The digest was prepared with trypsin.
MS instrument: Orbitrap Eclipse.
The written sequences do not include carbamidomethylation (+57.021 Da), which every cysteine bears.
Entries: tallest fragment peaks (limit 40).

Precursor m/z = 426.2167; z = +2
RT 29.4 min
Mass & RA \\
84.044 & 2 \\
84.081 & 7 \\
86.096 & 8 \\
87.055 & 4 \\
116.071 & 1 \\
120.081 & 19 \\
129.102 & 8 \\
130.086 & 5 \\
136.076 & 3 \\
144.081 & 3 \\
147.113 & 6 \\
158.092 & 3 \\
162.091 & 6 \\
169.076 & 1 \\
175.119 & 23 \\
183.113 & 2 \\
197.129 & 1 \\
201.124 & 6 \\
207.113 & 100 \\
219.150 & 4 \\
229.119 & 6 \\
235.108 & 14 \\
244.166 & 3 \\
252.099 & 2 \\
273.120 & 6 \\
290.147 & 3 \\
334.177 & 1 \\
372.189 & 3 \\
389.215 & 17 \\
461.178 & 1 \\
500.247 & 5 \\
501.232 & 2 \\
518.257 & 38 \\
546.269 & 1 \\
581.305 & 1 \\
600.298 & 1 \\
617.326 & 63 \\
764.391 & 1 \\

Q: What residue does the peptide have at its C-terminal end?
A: Residue: arginine (R).

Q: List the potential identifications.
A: SFVEVDR
Est. probability: 0.99

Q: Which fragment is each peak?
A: 84.044 imm E-H2O | 120.081 imm F | 158.092 y1-NH3 | 175.119 y1 | 201.124 VE-CO internal | 207.113 a2 | 229.119 VE internal | 235.108 b2 | 273.120 y2-NH3 | 290.147 y2 | 334.177 b3 | 372.189 y3-NH3 | 389.215 y3 | 500.247 y4-H2O | 501.232 y4-NH3 | 518.257 y4 | 600.298 y5-NH3 | 617.326 y5 | 764.391 y6

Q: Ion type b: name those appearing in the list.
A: b2 and b3.